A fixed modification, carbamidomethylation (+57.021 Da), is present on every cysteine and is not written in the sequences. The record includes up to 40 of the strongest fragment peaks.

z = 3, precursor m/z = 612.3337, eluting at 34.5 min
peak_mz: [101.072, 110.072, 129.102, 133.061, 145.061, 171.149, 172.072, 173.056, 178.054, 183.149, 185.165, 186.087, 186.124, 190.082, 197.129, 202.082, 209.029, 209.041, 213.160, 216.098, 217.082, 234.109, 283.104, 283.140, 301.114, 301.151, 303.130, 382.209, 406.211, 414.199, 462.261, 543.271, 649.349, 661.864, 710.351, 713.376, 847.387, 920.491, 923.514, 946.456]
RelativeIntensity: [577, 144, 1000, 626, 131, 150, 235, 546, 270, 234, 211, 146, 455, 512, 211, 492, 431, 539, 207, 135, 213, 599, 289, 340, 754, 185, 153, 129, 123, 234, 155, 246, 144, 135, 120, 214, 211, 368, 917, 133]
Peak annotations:
m/z 101.072: imm. Q
m/z 110.072: imm. H
m/z 129.102: y(1)-H2O+
m/z 145.061: a(2)+
m/z 173.056: b(2)+
m/z 283.104: b(3)-H2O+
m/z 301.114: b(3)+
m/z 301.151: internal DGK
m/z 406.211: y(3)+
m/z 414.199: b(4)+
m/z 462.261: y(8)++
m/z 543.271: y(4)+
m/z 649.349: internal PIAVHM
m/z 661.864: y(12)++
m/z 713.376: y(6)+
m/z 923.514: y(8)+
Interpretation: DGQLVVDGKPIAVHMQK (99%)
Mods: none
Chemical formula: C80H135N23O24S
Mass error: +1.2 ppm
Intensity explained: 45%
Observed mass: 1833.979 Da

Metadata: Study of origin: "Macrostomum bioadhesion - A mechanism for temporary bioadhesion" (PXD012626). Sampled organism(s): Macrostomum lignano. Sample conditions: strain: DV1; material: tail tissue; extract: deglycosylated. The proteins underwent trypsin digestion. Which instrument and fragmentation? Q Exactive and HCD.